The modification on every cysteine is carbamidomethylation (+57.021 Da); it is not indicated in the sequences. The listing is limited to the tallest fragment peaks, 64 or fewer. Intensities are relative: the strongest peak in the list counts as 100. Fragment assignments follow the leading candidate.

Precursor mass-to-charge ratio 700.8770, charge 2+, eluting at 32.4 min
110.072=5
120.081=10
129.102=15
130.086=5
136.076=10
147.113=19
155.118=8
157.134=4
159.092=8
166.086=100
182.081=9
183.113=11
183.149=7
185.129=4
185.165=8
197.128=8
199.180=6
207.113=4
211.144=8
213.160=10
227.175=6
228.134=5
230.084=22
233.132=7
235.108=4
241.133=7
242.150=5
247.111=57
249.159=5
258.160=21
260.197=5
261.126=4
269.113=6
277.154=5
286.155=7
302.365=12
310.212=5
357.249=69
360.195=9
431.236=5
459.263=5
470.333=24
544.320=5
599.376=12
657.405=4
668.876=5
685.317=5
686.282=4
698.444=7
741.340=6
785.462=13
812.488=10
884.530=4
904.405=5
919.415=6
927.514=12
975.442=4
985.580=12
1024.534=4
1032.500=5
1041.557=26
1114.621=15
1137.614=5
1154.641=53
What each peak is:
| m/z | ion |
|---|---|
| 147.113 | y1 |
| 260.197 | y2 |
| 357.249 | y3 |
| 470.333 | y4 |
| 599.376 | y5 |
| 698.444 | y6 |
| 812.488 | y7 |
| 927.514 | y8 |
| 1041.557 | y9 |
| 1154.641 | y10 |
| 247.111 | b2 |
| 360.195 | b3 |
| 129.102 | y1-18 |
| 130.086 | y1-17 |
| 1024.534 | y9-17 |
| 1137.614 | y10-17 |
| 183.113 | b2-64 |
| 686.282 | b6-17 |
| 668.876 | precursor-64^2 |
| 183.149 | int. LP-28 |
| 211.144 | int. LP |
| 228.134 | int. LN |
| 233.132 | int. M[Oxidation]L-28 |
| 261.126 | int. M[Oxidation]L |
Ranked matches: {"VM[Oxidation]LNDNVELPLK": "very high, 99%"}
Chemical formula: C61H105N15O20S | Theoretical neutral mass: 1399.7381 Da | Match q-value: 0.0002 | Residues whose order the peaks leave open: V1-M2

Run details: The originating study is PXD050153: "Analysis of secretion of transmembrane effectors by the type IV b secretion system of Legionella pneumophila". The sample analysed here came from Legionella pneumophila. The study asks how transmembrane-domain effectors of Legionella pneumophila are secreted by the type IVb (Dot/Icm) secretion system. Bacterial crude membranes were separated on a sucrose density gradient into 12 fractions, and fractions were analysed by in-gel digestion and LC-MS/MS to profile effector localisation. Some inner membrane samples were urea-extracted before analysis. The protease used was trypsin. Mass spectrometer: Q Exactive. Fragmentation method: HCD.